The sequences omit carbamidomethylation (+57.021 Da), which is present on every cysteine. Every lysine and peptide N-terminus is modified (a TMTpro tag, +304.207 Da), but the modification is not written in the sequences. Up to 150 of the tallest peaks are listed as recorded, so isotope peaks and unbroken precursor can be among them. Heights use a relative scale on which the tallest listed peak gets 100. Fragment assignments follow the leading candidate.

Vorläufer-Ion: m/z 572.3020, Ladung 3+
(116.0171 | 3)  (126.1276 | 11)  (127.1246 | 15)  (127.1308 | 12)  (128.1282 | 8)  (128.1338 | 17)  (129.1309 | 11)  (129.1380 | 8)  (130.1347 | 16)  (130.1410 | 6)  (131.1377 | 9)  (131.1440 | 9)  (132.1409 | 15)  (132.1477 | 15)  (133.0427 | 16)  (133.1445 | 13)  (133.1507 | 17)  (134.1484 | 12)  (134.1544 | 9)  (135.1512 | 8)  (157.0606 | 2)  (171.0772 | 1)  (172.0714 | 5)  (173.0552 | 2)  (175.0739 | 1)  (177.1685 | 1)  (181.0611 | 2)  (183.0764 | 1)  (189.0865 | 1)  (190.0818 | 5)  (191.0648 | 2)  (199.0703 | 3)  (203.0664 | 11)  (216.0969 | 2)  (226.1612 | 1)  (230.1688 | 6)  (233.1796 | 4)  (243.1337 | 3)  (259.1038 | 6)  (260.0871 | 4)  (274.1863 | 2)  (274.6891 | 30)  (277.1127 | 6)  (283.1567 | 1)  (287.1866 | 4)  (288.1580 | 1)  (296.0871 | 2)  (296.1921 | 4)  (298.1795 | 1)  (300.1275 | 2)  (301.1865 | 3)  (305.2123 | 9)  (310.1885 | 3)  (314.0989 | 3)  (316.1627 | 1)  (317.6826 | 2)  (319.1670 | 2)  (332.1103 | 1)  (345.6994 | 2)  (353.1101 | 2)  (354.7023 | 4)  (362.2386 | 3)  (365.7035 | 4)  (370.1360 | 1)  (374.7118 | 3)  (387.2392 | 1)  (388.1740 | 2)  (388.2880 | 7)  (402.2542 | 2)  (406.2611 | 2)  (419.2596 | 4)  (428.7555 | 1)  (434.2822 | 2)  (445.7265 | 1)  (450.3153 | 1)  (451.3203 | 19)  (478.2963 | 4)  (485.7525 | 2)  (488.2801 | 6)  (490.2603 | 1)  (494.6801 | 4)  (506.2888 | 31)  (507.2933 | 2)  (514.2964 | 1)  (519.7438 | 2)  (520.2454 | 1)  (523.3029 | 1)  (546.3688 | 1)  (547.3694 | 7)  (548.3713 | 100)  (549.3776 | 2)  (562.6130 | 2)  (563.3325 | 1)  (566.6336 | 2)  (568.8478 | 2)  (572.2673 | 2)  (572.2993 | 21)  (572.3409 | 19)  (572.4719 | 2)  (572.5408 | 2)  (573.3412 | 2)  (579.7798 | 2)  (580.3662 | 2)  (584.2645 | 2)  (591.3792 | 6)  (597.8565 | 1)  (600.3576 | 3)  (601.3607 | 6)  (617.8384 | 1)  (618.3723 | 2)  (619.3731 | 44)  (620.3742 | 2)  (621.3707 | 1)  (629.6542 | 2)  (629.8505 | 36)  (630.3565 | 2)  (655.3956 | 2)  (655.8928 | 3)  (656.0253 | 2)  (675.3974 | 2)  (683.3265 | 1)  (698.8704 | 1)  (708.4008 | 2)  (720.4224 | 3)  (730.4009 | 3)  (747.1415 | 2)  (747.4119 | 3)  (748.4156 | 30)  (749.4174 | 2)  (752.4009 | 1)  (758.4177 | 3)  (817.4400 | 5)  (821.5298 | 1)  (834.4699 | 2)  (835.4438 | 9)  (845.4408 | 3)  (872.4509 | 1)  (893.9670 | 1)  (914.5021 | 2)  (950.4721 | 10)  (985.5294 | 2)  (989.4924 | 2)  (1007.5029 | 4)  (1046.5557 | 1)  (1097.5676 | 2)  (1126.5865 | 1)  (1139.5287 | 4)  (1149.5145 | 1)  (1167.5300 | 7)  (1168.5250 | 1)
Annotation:
- 451.32: y1 +K
- 226.16: y1²⁺
- 548.37: y2 +P
- 274.69: y2²⁺
- 708.40: y3 +C
- 354.70: y3²⁺
- 362.24: b1 +G
- 419.26: b2 +G
- 506.29: b3 +S
- 619.37: b4 +L
- 748.42: b5 +E
- 835.44: b6 +S
- 950.47: b7 +D
- 1007.50: b8 +G
- 1167.53: b9 +C
- 747.41: y4-H2O
- 488.28: b3-H2O
- 601.36: b4-H2O
- 730.40: b5-H2O
- 817.44: b6-H2O
- 989.49: b8-H2O
- 1149.51: b9-H2O
- 478.30: a3
- 591.38: a4
- 720.42: a5
- 1139.53: a9
- 566.63: precursor-NH3³⁺
- 572.30: precursor³⁺
- 173.06: int DG
- 203.07: int SD
- 243.13: int LE
- 260.09: int SDG
- 314.10: int ESD-H2O
- 332.11: int ESD
- 133.04: immonium C(cam)
- 305.21: cleaved tag
- 126.13: tag reporter
- 127.12: tag reporter
- 127.13: tag reporter
- 128.13: tag reporter
- 128.13: tag reporter
- 129.13: tag reporter
- 129.14: tag reporter
- 130.13: tag reporter
- 130.14: tag reporter
- 131.14: tag reporter
- 131.14: tag reporter
- 132.14: tag reporter
- 132.15: tag reporter
- 133.14: tag reporter
- 133.15: tag reporter
- 134.15: tag reporter
- 134.15: tag reporter
- 135.15: tag reporter
- 507.29: b3 iso1
- 549.38: y2 iso1
- 620.37: b4 iso1
- 749.42: b5 iso1
- 1168.53: b9 iso1
Best candidate: GGSLESDGCPK [99%]
Calculated monoisotopic mass: 1713.8853 Da
Precursor mass error: -0.6 ppm
Cleavages seen: 10 of 10
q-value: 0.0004
Protein: Methyl-CpG-binding protein 2 (MECP2, P51608)
Neutral mass: 1713.884 Da

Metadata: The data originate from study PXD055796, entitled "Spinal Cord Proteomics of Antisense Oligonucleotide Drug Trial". The material is from Homo sapiens. Recorded for this sample: run type: fraction series; material: spinal cord tissue; extract: high-pH reversed-phase peptide fraction; fraction: 60. enzyme=trypsin. Mass spectrometer: Orbitrap Astral. Fragmentation method: HCD.